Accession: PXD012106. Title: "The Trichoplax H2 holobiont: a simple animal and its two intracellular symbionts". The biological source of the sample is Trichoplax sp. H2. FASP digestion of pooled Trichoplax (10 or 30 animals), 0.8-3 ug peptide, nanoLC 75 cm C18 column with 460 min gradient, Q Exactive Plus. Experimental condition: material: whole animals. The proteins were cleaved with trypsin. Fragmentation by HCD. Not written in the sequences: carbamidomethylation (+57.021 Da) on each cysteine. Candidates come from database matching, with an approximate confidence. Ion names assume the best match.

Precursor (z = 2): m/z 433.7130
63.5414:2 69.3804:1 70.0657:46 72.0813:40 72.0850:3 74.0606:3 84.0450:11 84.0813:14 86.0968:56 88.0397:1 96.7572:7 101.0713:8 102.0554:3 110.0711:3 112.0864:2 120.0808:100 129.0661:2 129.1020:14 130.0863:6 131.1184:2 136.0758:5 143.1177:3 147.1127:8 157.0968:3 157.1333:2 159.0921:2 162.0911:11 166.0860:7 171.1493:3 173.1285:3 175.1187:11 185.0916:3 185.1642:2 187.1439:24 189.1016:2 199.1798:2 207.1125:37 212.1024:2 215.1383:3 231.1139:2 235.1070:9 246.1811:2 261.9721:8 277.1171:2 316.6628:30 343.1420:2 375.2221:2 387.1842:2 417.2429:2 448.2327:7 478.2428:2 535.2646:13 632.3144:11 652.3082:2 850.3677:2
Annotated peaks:
  175.12 y1
  448.23 y3
  535.26 y4
  632.31 y5
  316.66 y5^2+
  235.11 b2
  207.11 a2
  157.10 SP-CO internal
  185.09 SP internal
  70.07 P immonium
  86.10 L/I immonium
  112.09 R-NH3 immonium
  120.08 F immonium
Matches:
1) FSPSLCR [80%]